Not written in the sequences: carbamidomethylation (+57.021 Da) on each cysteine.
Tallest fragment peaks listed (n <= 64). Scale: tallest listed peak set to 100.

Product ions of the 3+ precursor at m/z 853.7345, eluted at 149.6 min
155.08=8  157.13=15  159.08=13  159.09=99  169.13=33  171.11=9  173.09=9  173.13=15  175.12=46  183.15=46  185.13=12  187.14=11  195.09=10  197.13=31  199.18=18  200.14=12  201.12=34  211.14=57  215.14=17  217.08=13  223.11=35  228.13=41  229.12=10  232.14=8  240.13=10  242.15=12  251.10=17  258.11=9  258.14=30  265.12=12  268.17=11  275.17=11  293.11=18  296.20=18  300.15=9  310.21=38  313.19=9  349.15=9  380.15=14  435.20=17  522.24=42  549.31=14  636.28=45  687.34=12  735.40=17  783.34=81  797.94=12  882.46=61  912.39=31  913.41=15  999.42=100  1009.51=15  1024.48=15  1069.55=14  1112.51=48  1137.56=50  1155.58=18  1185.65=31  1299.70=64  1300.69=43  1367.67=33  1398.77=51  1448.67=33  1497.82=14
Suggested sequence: ILGHQWFWSYEISEFNSCQK
Match probability: 99%
Modified residues: only the fixed ones | Elemental formula: C119H163N29O33S | Precursor error: +5.0 ppm | Matched intensity: 41% | Bond coverage: 12 of 19 | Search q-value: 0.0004 | Order not shown by the fragments: I1-Q5, W8-S9, Y10-E11, Q19-K20
Peak annotations: 159.09: imm(W), 199.18: a2, 258.14: y2-NH3, 275.17: y2, 349.15: internal FNS, 380.15: internal SYE, 435.20: y3, 522.24: y4, 549.31: b5, 636.28: y5, 735.40: b6, 783.34: y6, 882.46: b7, 912.39: y7, 999.42: y8, 1112.51: y9, 1137.56: b9-H2O, 1155.58: b9

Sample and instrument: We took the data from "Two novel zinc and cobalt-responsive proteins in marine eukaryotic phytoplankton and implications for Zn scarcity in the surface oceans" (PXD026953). Recorded for this sample: organism: Thalassiosira pseudonana; strain: CCMP1335; material: whole cells; treatment: cobalt added (no zinc); time: log phase; medium: EDTA-buffered trace metal seawater medium. The enzyme used for digestion was trypsin. Instrument of acquisition: Q Exactive.